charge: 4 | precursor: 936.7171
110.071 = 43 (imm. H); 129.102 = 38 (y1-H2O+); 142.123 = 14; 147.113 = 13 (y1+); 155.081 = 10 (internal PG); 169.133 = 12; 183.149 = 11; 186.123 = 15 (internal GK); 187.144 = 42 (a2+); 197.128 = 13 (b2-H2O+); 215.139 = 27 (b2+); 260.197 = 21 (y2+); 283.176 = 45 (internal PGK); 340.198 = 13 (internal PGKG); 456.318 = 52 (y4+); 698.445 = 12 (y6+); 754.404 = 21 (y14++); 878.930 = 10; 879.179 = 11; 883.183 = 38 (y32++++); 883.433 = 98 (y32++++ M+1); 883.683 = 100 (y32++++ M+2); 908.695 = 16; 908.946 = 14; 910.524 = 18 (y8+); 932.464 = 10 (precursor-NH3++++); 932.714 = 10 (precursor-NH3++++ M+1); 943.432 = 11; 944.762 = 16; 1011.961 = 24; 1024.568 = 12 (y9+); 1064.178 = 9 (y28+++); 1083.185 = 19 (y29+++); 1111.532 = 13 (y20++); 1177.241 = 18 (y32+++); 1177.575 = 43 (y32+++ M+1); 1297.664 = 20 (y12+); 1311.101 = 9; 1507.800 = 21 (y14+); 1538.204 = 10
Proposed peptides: {"ITPGKGPIVTEEYHC[Carbamidomethyl]ASC[Carbamidomethyl]VHPISADNPDLEPVLK": "fairly high, 90%"}
Mods: carbamidomethylation on C15 and carbamidomethylation on C18
Chemical formula: C164H259N43O53S2
Theoretical neutral mass: 3742.8335 Da
Error: +1.6 ppm
Backbone bonds with an ion: 12 of 33
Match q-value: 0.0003
Protein's organism: Mus musculus
Stretches of unproven order: I1-T2, P3-K5, P7-H14, C15-H20, P21-I22, S23-D25, P27-D28, L29-E30, P31-V32

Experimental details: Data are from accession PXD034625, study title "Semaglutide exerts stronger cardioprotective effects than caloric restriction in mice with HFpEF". Organism of origin: Mus musculus. Experimental condition: material: blood plasma. Enzymatic digestion was performed using trypsin. Precursor fragmentation: HCD.